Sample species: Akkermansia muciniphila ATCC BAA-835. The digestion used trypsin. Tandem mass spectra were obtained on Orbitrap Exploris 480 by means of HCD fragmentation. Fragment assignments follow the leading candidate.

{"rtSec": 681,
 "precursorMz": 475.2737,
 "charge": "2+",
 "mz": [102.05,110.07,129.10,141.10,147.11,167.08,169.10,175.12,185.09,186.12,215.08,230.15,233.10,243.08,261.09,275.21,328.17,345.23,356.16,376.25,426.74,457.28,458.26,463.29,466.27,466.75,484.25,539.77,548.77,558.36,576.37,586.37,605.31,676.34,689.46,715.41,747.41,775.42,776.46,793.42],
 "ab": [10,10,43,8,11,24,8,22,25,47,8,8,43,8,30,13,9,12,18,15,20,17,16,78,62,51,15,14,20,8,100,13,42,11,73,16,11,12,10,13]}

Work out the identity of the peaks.
147.11 is y1 +K; 275.21 is y2 +K; 376.25 is y3 +T; 463.29 is y4 +S; 576.37 is y5 +L; 689.46 is y6 +I; 345.23 is y6(2+); 261.09 is b2 +EM; 129.10 is y1-18; 558.36 is y5-18; 243.08 is b2-18; 356.16 is b3-18; 102.05 is a1; 233.10 is a2; 466.27 is parent-18(2+); 466.75 is parent-17(2+); 230.15 is TK internal

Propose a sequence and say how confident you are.
EMILSTKK (firm)

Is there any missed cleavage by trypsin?
1 in total, after K7.

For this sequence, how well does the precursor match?
Calculation gives m/z 475.2730, hence an error of +1.5 ppm.

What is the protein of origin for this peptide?
Pyruvate, phosphate dikinase (Amuc_1974, B2UNS1), residues 617 to 624.

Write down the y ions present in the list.
y1, y2, y3, y4, y5 and y6.